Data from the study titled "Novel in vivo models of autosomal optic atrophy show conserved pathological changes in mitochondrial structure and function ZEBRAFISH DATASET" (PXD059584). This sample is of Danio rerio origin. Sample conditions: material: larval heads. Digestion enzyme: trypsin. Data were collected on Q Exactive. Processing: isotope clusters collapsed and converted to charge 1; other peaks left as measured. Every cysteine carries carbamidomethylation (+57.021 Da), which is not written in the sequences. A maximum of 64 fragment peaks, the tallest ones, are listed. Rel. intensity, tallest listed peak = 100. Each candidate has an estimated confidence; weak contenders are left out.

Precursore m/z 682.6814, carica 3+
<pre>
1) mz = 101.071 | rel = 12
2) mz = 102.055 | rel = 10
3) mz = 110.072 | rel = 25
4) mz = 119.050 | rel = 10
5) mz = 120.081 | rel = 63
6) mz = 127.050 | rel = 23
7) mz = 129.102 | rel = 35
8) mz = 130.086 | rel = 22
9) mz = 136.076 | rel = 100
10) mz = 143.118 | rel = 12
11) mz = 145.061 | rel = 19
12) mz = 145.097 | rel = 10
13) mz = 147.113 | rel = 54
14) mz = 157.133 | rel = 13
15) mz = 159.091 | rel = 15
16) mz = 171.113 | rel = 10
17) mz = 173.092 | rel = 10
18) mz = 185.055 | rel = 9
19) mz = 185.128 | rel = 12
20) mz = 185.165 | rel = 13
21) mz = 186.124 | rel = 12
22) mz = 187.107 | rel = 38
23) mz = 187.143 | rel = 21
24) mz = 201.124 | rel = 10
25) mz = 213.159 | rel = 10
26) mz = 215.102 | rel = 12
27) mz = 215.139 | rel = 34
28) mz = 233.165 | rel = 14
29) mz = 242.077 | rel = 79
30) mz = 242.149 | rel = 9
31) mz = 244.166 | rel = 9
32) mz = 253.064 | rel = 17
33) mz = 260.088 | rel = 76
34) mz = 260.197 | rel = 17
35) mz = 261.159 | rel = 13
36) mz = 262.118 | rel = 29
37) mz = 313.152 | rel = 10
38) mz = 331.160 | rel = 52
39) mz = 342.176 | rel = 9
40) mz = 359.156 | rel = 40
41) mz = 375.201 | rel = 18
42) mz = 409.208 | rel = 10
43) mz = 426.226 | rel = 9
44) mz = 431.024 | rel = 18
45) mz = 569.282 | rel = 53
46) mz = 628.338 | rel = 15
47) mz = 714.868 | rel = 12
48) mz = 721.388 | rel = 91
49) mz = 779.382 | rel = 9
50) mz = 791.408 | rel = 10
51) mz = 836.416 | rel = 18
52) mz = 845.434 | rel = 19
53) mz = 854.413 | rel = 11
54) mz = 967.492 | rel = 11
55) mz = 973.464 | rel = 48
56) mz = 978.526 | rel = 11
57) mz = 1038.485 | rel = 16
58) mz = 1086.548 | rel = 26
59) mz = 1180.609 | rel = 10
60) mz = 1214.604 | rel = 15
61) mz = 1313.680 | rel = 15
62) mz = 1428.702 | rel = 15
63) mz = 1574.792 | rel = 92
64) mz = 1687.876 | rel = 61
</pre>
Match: GSDVIFNVQLHDPSNYLK
Certainty: 0.99
Modified residues: none
Formula: C92H140N24O29
Calculated mass: 2045.0218 Da
Mass error: +0.3 ppm
Explained intensity: 72%
Taxon: Danio rerio
Residues the ladder does not order: G1-S2, F6-N7, P13-Y16
Annotation:
<pre>
1) mz = 101.071 | rel = 12 | ion = imm. Q
2) mz = 102.055 | rel = 10 | ion = unassigned
3) mz = 110.072 | rel = 25 | ion = imm. H
4) mz = 119.050 | rel = 10 | ion = unassigned
5) mz = 120.081 | rel = 63 | ion = imm. F
6) mz = 127.050 | rel = 23 | ion = b2-H2O
7) mz = 129.102 | rel = 35 | ion = y1-H2O
8) mz = 130.086 | rel = 22 | ion = y1-NH3
9) mz = 136.076 | rel = 100 | ion = imm. Y
10) mz = 143.118 | rel = 12 | ion = unassigned
11) mz = 145.061 | rel = 19 | ion = b2
12) mz = 145.097 | rel = 10 | ion = unassigned
13) mz = 147.113 | rel = 54 | ion = y1
14) mz = 157.133 | rel = 13 | ion = unassigned
15) mz = 159.091 | rel = 15 | ion = unassigned
16) mz = 171.113 | rel = 10 | ion = unassigned
17) mz = 173.092 | rel = 10 | ion = unassigned
18) mz = 185.055 | rel = 9 | ion = unassigned
19) mz = 185.128 | rel = 12 | ion = unassigned
20) mz = 185.165 | rel = 13 | ion = internal VI-CO
21) mz = 186.124 | rel = 12 | ion = unassigned
22) mz = 187.107 | rel = 38 | ion = internal DV-CO
23) mz = 187.143 | rel = 21 | ion = unassigned
24) mz = 201.124 | rel = 10 | ion = unassigned
25) mz = 213.159 | rel = 10 | ion = internal VI
26) mz = 215.102 | rel = 12 | ion = internal DV
27) mz = 215.139 | rel = 34 | ion = unassigned
28) mz = 233.165 | rel = 14 | ion = internal IF-CO
29) mz = 242.077 | rel = 79 | ion = b3-H2O
30) mz = 242.149 | rel = 9 | ion = internal QL
31) mz = 244.166 | rel = 9 | ion = unassigned
32) mz = 253.064 | rel = 17 | ion = unassigned
33) mz = 260.088 | rel = 76 | ion = b3
34) mz = 260.197 | rel = 17 | ion = y2
35) mz = 261.159 | rel = 13 | ion = internal IF
36) mz = 262.118 | rel = 29 | ion = internal FN
37) mz = 313.152 | rel = 10 | ion = unassigned
38) mz = 331.160 | rel = 52 | ion = a4
39) mz = 342.176 | rel = 9 | ion = internal NVQ
40) mz = 359.156 | rel = 40 | ion = b4
41) mz = 375.201 | rel = 18 | ion = internal IFN
42) mz = 409.208 | rel = 10 | ion = unassigned
43) mz = 426.226 | rel = 9 | ion = unassigned
44) mz = 431.024 | rel = 18 | ion = unassigned
45) mz = 569.282 | rel = 53 | ion = unassigned
46) mz = 628.338 | rel = 15 | ion = unassigned
47) mz = 714.868 | rel = 12 | ion = unassigned
48) mz = 721.388 | rel = 91 | ion = y6
49) mz = 779.382 | rel = 9 | ion = y13-NH3++
50) mz = 791.408 | rel = 10 | ion = unassigned
51) mz = 836.416 | rel = 18 | ion = y7
52) mz = 845.434 | rel = 19 | ion = unassigned
53) mz = 854.413 | rel = 11 | ion = unassigned
54) mz = 967.492 | rel = 11 | ion = unassigned
55) mz = 973.464 | rel = 48 | ion = y8
56) mz = 978.526 | rel = 11 | ion = unassigned
57) mz = 1038.485 | rel = 16 | ion = unassigned
58) mz = 1086.548 | rel = 26 | ion = y9
59) mz = 1180.609 | rel = 10 | ion = unassigned
60) mz = 1214.604 | rel = 15 | ion = y10
61) mz = 1313.680 | rel = 15 | ion = y11
62) mz = 1428.702 | rel = 15 | ion = unassigned
63) mz = 1574.792 | rel = 92 | ion = y13
64) mz = 1687.876 | rel = 61 | ion = y14
</pre>